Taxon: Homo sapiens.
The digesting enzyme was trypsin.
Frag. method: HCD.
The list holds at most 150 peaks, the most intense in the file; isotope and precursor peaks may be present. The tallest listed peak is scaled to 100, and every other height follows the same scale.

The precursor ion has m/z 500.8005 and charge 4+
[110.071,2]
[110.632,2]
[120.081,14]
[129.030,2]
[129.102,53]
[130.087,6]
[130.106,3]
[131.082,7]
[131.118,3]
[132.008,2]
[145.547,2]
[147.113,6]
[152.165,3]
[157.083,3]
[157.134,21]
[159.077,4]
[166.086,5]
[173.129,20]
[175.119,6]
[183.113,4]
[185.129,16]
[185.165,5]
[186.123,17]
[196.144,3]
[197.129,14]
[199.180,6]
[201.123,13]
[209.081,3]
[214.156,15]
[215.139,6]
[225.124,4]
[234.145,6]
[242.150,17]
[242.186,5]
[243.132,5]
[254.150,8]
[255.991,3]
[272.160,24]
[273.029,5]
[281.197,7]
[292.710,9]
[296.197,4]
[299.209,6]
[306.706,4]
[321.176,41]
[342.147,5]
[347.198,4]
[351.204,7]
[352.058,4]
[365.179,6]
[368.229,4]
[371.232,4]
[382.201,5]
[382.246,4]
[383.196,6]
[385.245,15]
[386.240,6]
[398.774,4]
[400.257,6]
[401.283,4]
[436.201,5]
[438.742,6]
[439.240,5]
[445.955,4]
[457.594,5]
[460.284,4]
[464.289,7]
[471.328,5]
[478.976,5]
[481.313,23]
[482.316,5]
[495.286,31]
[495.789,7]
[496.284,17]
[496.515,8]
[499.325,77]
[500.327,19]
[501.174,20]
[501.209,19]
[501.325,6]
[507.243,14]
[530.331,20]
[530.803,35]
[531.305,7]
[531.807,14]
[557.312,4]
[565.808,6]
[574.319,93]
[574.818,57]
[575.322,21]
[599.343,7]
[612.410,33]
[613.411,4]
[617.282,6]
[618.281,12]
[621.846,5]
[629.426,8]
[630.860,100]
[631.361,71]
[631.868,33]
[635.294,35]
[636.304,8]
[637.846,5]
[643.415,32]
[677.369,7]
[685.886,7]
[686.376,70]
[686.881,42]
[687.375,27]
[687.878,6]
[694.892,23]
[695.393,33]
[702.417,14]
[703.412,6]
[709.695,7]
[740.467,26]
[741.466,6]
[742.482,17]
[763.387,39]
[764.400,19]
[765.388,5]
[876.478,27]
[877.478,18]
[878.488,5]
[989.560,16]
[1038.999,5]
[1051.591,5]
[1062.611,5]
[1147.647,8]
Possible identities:
1. GKITVLQLSALLKQADSSK, near certain, 99%
Mods: none | Formula: C88H158N24O28 | Explained intensity: 69% | Order taken from the database: G1-K2, V5-L6
Peaks accounted for:
- 147.11: y1
- 234.15: y2
- 321.18: y3
- 436.20: y4
- 507.24: y5
- 635.29: y6
- 763.39: y7
- 382.20: y7^2
- 876.48: y8
- 438.74: y8^2
- 989.56: y9
- 495.29: y9^2
- 530.80: y10^2
- 574.32: y11^2
- 630.86: y12^2
- 694.89: y13^2
- 186.12: b2
- 299.21: b3
- 400.26: b4
- 612.41: b6
- 306.71: b6^2
- 740.47: b7
- 129.10: y1-H2O
- 130.09: y1-NH3
- 617.28: y6-H2O
- 618.28: y6-NH3
- 565.81: y11-NH3^2
- 685.89: y13-H2O^2
- 686.38: y13-NH3^2
- 281.20: b3-H2O
- 382.25: b4-H2O
- 481.31: b5-H2O
- 131.08: SA-CO internal
- 157.13: AL-CO internal
- 159.08: SA internal
- 173.13: TV-CO internal
- 183.11: TV-H2O internal
- 185.13: AL internal
- 197.13: IT-H2O internal
- 201.12: TV internal
- 214.16: LQ-CO internal
- 215.14: IT internal
- 242.15: LQ internal
- 242.19: KI internal
- 254.15: LSA-H2O internal
- 272.16: LSA internal
- 385.25: LSAL internal
- 130.11: y1-H2O 13C
- 439.24: y8^2 13C
- 482.32: b5-H2O 13C
- 495.79: y9^2 13C
- 531.31: y10^2 13C
- 574.82: y11^2 13C
- 575.32: y11^2 13C2
- 613.41: b6 13C
- 631.36: y12^2 13C
- 631.87: y12^2 13C2
- 686.88: y13-NH3^2 13C
- 695.39: y13^2 13C
- 741.47: b7 13C
- 877.48: y8 13C
- 878.49: y8 13C2